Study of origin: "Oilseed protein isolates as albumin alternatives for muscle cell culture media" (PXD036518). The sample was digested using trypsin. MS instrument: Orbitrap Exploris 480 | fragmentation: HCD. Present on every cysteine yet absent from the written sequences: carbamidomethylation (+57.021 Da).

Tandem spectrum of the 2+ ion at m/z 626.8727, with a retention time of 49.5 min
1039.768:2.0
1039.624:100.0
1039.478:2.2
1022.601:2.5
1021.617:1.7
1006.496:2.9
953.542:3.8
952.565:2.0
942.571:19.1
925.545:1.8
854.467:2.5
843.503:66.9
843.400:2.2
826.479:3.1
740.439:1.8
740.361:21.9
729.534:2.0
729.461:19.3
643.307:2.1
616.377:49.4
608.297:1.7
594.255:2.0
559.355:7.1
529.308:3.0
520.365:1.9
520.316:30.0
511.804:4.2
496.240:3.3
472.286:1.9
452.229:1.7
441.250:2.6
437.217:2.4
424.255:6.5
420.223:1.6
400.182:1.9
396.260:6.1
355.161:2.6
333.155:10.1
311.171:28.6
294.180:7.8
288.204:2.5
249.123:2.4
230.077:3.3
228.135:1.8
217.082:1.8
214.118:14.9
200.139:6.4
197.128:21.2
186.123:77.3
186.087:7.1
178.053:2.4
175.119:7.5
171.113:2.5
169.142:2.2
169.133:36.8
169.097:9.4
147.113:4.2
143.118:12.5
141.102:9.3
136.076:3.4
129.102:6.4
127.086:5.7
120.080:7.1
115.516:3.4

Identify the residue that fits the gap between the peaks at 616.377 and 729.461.
Measured gap 113.084 versus residue mass 113.084: a match to leucine or isoleucine (L/I).

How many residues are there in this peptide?
12 residues in total.

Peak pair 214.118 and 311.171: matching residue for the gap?
Taking the difference yields 97.053, in agreement with proline (P), residue mass 97.053.

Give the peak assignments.
int IG-CO 143.118, int VP-CO 169.133, int IG 171.113, y1+ 175.119, a2+ 186.123, int VP 197.128, int NI-CO 200.139, b2+ 214.118, int NI 228.135, y2+ 288.204, b3+ 311.171, int PVNI 424.255, y10-NH3++ 511.804, y10++ 520.316, y5+ 559.355, y6+ 616.377, y7+ 729.461, y8-NH3+ 826.479, y8+ 843.503, y9-NH3+ 925.545, y9+ 942.571, y10-H2O+ 1021.617, y10-NH3+ 1022.601, y10+ 1039.624

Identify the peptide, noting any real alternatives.
NVPVNIGGTLIR (almost certain, 99%)